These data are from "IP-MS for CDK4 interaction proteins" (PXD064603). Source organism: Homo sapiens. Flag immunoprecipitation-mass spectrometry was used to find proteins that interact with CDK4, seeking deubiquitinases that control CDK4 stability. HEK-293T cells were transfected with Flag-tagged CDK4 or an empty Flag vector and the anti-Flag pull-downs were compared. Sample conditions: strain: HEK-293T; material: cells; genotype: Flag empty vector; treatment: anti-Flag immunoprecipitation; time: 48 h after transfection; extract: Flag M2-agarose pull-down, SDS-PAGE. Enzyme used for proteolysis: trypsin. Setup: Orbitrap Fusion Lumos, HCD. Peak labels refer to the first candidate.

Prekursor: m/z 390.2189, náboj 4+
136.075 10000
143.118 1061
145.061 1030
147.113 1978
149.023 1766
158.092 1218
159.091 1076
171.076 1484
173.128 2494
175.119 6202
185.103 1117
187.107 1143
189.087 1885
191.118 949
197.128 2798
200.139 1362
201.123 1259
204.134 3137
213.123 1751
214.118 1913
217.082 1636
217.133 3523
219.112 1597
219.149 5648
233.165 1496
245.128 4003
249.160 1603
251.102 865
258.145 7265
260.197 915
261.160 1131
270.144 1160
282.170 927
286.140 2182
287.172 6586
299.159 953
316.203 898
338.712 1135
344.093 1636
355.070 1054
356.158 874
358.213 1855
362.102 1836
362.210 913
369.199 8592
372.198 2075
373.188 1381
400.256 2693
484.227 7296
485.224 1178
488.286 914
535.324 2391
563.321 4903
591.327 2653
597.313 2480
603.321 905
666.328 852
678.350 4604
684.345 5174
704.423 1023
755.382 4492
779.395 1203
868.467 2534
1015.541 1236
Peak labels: 175.12 (y(1)), 369.20 (y(3)), 185.10 (y(3)^2), 484.23 (y(4)), 597.31 (y(5)), 299.16 (y(5)^2), 684.35 (y(6)), 755.38 (y(7)), 868.47 (y(8)), 1015.54 (y(9)), 158.09 (y(1)-17), 666.33 (y(6)-18), 219.15 (a(2)), 286.14 (internal LDG), 358.21 (internal PFL)
Candidates, best first:
1) VFAKPFLASLDGHR | 99%
Theoretical neutral mass: 1556.8463 Da | Error: +0.1 ppm | Backbone bonds with an ion: 8 of 13 | Protein match: DDB1- and CUL4-associated factor 13 (DCAF13, Q9NV06) | Protein's organism: Homo sapiens | Measured neutral mass: 1556.846 Da | Residues the ladder does not order: V1-P5, G12-H13